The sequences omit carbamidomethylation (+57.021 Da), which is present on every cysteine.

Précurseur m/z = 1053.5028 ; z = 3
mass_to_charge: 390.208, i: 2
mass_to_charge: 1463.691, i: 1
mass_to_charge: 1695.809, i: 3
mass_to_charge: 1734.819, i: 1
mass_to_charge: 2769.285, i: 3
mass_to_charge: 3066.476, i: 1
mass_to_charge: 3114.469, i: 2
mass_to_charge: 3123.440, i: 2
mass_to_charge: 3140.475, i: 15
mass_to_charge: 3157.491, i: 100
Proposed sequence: HSTIFENLANKADRDQYELLCLDNTR, carrying a sodium ion in place of a proton (+21.982 Da) at an undetermined site (prob. 0.40)
Precursor neutral mass: 3157.487 Da
Explained peaks: 390.208 = y3 | 1695.809 = y13 | 1463.691 = b13 | 1734.819 = b15 | 2769.285 = b23

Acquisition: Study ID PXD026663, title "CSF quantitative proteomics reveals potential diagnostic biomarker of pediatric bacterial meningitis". The analysed material came from Homo sapiens. Label-free proteomics of cerebrospinal fluid from children with bacterial meningitis, viral meningitis and non-infected hospital controls. The aim is to find proteins that distinguish bacterial meningitis from the other groups as diagnostic biomarkers. Conditions of this sample: material: cerebrospinal fluid. Proteolytic enzyme: trypsin. Tandem mass spectra were obtained on Q Exactive. The peak lists were processed by MaxQuant, which moves fragments of known charge to their 1+ m/z.